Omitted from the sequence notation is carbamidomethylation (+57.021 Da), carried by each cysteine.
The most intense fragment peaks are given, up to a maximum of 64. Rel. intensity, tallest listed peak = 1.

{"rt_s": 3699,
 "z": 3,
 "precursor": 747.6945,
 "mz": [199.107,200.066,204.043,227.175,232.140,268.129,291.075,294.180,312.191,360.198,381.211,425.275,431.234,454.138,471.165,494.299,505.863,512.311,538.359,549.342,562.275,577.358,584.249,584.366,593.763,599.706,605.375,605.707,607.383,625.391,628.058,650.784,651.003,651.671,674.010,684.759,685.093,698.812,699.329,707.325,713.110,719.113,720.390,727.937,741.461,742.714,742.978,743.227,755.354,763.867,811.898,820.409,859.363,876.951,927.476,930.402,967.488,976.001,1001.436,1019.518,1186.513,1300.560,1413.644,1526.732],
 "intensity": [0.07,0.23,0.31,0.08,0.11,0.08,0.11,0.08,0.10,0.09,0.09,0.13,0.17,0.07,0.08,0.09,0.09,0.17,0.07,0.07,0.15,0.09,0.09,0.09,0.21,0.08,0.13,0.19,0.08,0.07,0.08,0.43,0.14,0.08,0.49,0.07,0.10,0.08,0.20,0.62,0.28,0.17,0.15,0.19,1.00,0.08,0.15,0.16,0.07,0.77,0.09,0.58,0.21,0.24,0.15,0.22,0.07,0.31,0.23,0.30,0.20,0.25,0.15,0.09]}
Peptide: (+43.01)-CSPTLLLLNGQAACHMAQGR
Confidence in the match: very strong, 99%
Monoisotopic mass: 2240.0613 Da
Explained intensity: 61%
Cleavages seen: 17 of 19
Neutral mass: 2240.062 Da
Matched peaks: internal PT at 199.107, b1 at 204.043, internal LL at 227.175, y2 at 232.140, b2 at 291.075, internal PTL-H2O at 294.180, internal PTL at 312.191, y3 at 360.198, internal PTLL at 425.275, y4 at 431.234, b4-H2O at 471.165, internal PTLLL at 538.359, y5 at 562.275, b5-H2O at 584.249, y11++ at 593.763, y12++ at 650.784, y18+++ at 651.003, y13-NH3++ at 698.812, y6 at 699.329, y13++ at 707.325, y14-NH3++ at 755.354, y14++ at 763.867, y15-NH3++ at 811.898, y15++ at 820.409, y7 at 859.363, y16++ at 876.951, y17++ at 927.476, y8 at 930.402, y18-NH3++ at 967.488, y18++ at 976.001, y9 at 1001.436, y19++ at 1019.518, y11 at 1186.513, y12 at 1300.560, y13 at 1413.644, y14 at 1526.732

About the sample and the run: The sample was taken from Homo sapiens. Conditions of this sample: strain: BT-474; material: cultured breast cancer cells; extract: full proteome, hydrophilic strong anion exchange fractionation; fraction: 1. The peptides come from proteins digested with trypsin. Fragmentation: HCD.